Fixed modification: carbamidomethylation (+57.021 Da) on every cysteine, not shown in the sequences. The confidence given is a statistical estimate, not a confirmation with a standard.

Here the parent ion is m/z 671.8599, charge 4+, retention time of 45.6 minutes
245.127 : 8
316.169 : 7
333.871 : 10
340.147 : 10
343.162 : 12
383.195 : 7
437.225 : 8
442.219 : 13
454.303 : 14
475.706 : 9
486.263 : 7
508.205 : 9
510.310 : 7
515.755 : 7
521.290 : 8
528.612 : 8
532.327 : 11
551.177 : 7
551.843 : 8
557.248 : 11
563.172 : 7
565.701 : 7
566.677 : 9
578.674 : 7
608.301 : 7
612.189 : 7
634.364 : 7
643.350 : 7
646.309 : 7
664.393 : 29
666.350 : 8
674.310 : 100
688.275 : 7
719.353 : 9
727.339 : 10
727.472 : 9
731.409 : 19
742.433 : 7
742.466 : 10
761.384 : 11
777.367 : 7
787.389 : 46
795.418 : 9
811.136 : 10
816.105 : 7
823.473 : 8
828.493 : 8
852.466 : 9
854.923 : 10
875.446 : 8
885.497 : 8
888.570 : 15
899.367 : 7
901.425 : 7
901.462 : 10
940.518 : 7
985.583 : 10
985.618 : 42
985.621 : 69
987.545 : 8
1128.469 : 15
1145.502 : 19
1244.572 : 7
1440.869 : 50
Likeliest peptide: TRDTAELNEDVLDNIPLAHIPLPK (highly likely)
Modified residues: none | Error: -2.8 ppm | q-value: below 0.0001 | Protein: Magnesium transporter MgtE (CCNA_02256, A0A0H3CA80) | Residues: 2-25 | Protein's organism: Caulobacter vibrioides | Precursor neutral mass: 2683.410 Da
Peak identities:
y4: 454.30
y8: 888.57
y9 +P: 985.62
y12(2+) +DNI: 664.39
y13 +L: 1440.87
b6: 674.31
b7 +L: 787.39
b8 +N: 901.43
b10 +ED: 1145.50
b11 +V: 1244.57
y17-18(2+): 940.52
b8-18(2+): 442.22
b10-17: 1128.47
LDN internal: 343.16
PLAHI internal: 532.33

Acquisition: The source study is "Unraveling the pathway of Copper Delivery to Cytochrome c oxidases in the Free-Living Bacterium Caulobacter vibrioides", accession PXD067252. Sample species: Caulobacter vibrioides NA1000. Sample conditions: strain: NA1000; material: whole cells. Digest: trypsin. The peptides were measured on timsTOF Pro.